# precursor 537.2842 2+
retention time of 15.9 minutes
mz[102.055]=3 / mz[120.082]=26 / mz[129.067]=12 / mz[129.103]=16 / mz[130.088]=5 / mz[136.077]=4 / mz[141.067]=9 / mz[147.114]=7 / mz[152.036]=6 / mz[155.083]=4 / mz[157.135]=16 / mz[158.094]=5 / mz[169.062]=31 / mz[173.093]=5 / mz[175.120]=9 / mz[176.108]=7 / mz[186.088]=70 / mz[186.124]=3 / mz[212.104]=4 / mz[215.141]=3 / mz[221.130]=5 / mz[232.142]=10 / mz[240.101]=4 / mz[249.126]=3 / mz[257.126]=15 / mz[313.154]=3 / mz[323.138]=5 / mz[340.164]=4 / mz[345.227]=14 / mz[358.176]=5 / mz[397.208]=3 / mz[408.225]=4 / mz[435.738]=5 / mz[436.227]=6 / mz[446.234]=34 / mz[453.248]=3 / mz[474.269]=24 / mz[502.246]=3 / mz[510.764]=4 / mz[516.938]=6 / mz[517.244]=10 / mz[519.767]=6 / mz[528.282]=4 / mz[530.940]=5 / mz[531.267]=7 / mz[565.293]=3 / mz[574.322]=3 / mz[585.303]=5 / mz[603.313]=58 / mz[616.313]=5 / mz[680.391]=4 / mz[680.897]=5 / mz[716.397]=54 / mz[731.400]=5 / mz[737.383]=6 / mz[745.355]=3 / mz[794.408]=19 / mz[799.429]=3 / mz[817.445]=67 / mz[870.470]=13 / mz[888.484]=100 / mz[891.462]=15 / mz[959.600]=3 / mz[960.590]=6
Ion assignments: [(175.12, "y1 +R"), (232.14, "y2 +G"), (345.23, "y3 +I"), (474.27, "y4 +E"), (603.31, "y5 +E"), (716.40, "y6 +L"), (817.45, "y7 +T"), (888.48, "y8 +A"), (186.09, "b2 +GQ"), (257.13, "b3 +A"), (358.18, "b4 +T"), (585.30, "y5-H2O"), (799.43, "y7-H2O"), (870.47, "y8-H2O"), (435.74, "y8-H2O^2"), (436.23, "y8-NH3^2"), (169.06, "b2-NH3"), (240.10, "b3-NH3"), (340.16, "b4-H2O"), (453.25, "b5-H2O"), (158.09, "a2"), (528.28, "precursor-H2O^2"), (155.08, "int(AT-H2O)"), (173.09, "int(AT)"), (215.14, "int(TL)"), (102.06, "imm(E)")]
Proposed peptide: GQATLEEIGR, probability 99%
PTMs: none | Elemental formula: C44H76N14O17 | Calculated monoisotopic mass: 1072.5513 Da | Matched intensity: 64% | Bond coverage: 8 of 9 | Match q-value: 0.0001 | Species: Acididesulfobacillus acetoxydans | Residues whose order the peaks leave open: G1-Q2

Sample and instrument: Sample source (organism): Acididesulfobacillus acetoxydans. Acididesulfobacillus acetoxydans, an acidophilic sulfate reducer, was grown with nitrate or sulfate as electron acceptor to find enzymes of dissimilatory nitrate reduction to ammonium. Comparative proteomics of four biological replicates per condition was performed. Sample conditions: strain: DSM 29876; material: cells; medium: anoxic basal medium with glycerol and yeast extract; time: mid-exponential phase; treatment: sulfate as electron acceptor (20 mM sulfate). Enzymatic digestion was performed using trypsin. Spectra from Orbitrap Exploris 480, fragmentation method HCD.